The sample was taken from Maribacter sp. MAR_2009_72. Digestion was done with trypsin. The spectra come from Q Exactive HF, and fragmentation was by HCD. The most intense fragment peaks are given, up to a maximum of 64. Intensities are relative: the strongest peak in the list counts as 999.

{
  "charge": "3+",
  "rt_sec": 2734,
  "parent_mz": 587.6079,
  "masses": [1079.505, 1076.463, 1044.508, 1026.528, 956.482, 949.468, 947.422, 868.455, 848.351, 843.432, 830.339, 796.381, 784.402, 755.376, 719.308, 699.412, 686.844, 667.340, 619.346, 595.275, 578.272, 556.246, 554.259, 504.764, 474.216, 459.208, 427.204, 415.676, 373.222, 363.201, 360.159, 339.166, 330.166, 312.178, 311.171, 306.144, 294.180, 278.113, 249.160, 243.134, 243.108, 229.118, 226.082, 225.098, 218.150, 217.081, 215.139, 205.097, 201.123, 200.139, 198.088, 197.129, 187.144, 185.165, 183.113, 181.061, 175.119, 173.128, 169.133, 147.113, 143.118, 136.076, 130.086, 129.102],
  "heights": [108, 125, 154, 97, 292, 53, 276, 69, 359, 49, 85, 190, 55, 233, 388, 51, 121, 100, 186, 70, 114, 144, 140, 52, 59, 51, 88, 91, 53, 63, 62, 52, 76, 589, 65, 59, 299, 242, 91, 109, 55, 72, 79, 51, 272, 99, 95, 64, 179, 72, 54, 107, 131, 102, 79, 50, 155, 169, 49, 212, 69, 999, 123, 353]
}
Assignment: QNLSELEVEYEDHR
Assignment confidence: 99%
Elemental formula: C74H113N21O29 | Error: +0.3 ppm | Share of listed intensity explained: 56% | From protein: tRNA (Guanine-N1)-methyltransferase (SAMN05192540_3375, A0A1H4T798) | Neutral mass: 1759.802 Da | Order not fixed by the main ion series: Q1-N2, L3-E5
Peak labels: 136.076 is imm(Y) | 312.178 is y2 | 719.308 is y5 | 848.351 is y6 | 947.422 is y7 | 796.381 is b7-H2O | 201.123 is internal LS | 173.128 is internal LS-CO | 175.119 is y1 | 556.246 is y4 | 554.259 is b5-H2O | 1076.463 is y8 | 243.134 is internal EL | 667.340 is b6-H2O | 217.081 is internal SE | 215.139 is internal EL-CO | 415.676 is y6-H2O++ | 427.204 is y3 | 830.339 is y6-H2O | 183.113 is internal LS-H2O | 226.082 is b2-NH3 | 330.166 is internal LSE | 229.118 is internal EV | 595.275 is y9++ | 205.097 is y3-H2O++ | 360.159 is y5++ | 474.216 is y7++ | 243.108 is b2 | 339.166 is b3-NH3 | 225.098 is b2-H2O | 459.208 is internal SELE
Looks chimeric with: GGYISLQSNSHPIDFK, charge 3, m/z 588.30; its peaks: 147.113 is y1 | 278.113 is b3 | 294.180 is y2 | 619.346 is y5 | 843.432 is y7 | 1044.508 is y9